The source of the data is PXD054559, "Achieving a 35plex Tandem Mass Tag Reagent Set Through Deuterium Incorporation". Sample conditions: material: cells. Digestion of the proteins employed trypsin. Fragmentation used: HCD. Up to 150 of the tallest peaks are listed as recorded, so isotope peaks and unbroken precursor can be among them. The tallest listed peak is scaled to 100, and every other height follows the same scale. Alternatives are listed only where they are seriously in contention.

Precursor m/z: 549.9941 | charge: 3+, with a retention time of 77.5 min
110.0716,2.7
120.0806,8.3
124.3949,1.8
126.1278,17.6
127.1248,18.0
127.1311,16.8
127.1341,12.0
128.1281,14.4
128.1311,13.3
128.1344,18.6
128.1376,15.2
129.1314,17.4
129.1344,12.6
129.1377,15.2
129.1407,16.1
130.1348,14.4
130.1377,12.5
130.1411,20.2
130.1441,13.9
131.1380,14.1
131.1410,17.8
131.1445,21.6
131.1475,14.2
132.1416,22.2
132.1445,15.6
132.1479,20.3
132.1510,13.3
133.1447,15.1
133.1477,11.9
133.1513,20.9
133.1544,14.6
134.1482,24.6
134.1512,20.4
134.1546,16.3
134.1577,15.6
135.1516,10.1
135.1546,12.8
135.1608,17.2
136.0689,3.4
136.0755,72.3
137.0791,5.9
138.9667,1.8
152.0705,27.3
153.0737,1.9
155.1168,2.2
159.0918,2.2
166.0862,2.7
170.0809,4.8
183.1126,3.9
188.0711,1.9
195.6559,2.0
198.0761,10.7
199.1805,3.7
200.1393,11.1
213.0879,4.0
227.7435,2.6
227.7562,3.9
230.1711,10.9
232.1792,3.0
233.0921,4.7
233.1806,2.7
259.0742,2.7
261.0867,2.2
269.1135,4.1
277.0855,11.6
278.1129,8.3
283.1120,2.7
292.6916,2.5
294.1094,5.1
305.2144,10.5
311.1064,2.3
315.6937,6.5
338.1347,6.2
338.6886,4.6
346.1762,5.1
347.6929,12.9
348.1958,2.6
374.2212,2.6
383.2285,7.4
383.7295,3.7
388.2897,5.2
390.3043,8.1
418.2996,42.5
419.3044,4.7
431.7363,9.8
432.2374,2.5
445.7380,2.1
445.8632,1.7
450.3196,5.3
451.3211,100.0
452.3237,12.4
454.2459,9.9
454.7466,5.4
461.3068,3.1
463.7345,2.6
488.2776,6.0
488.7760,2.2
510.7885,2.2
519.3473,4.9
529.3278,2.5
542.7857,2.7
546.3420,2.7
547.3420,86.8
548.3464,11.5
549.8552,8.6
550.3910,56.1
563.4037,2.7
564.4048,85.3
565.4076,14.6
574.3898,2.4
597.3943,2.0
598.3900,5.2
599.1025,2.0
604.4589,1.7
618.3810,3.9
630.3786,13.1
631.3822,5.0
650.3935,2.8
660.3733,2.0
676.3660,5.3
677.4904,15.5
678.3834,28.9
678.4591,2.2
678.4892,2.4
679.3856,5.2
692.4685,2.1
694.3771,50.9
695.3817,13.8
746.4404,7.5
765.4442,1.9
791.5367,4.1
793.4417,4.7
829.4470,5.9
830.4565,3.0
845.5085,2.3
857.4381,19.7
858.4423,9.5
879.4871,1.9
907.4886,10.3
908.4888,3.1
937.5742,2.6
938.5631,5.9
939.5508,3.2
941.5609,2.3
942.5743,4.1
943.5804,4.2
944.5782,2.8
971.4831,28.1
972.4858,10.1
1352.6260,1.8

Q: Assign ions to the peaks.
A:
451.3211,y1 +K[+304.2071]
564.4048,y2 +L
677.4904,y3 +I
791.5367,y4 +N
418.2996,b1 +[+304.2071]-L
547.3420,b2 +E
694.3771,b3 +M[+15.9949]
857.4381,b4 +Y
971.4831,b5 +N
937.5742,y5-NH3
529.3278,b2-H2O
630.3786,b3-CH4SO
676.3660,b3-H2O
793.4417,b4-CH4SO
907.4886,b5-CH4SO
390.3043,a1
519.3473,a2
829.4470,a4
259.0742,internal-EM[+15.9949]-H2O
277.0855,internal-EM[+15.9949]
278.1129,internal-YN
283.1120,internal-M[+15.9949]Y-CO
311.1064,internal-M[+15.9949]Y
136.0755,immonium Y
305.2144,intact tag
126.1278,reporter ion
127.1248,reporter ion
127.1311,reporter ion
127.1341,reporter ion
128.1281,reporter ion
128.1311,reporter ion
128.1344,reporter ion
128.1376,reporter ion
129.1314,reporter ion
129.1344,reporter ion
129.1377,reporter ion
129.1407,reporter ion
130.1348,reporter ion
130.1377,reporter ion
130.1411,reporter ion
130.1441,reporter ion
131.1380,reporter ion
131.1410,reporter ion
131.1445,reporter ion
131.1475,reporter ion
132.1416,reporter ion
132.1445,reporter ion
132.1479,reporter ion
132.1510,reporter ion
133.1447,reporter ion
133.1477,reporter ion
133.1513,reporter ion
133.1544,reporter ion
134.1482,reporter ion
134.1512,reporter ion
134.1546,reporter ion
134.1577,reporter ion
135.1516,reporter ion
135.1546,reporter ion
135.1608,reporter ion
137.0791,immonium Y M+1
419.3044,b1 M+1
452.3237,y1 M+1
548.3464,b2 M+1
565.4076,y2 M+1
631.3822,b3-CH4SO M+1
678.4892,y3 M+1
695.3817,b3 M+1
830.4565,a4 M+1
858.4423,b4 M+1
908.4888,b5-CH4SO M+1
972.4858,b5 M+1

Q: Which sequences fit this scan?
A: [+304.2071]-LEM[+15.9949]YNILK[+304.2071]
Estimated probability: 99%
Other contenders: nothing close
Likely also present: [+304.2071]-ELAQVLLQK[+304.2071], charge 3, m/z 550.69; its peaks: b3 618.3810, y3 692.4685, b4 746.4404, b5 845.5085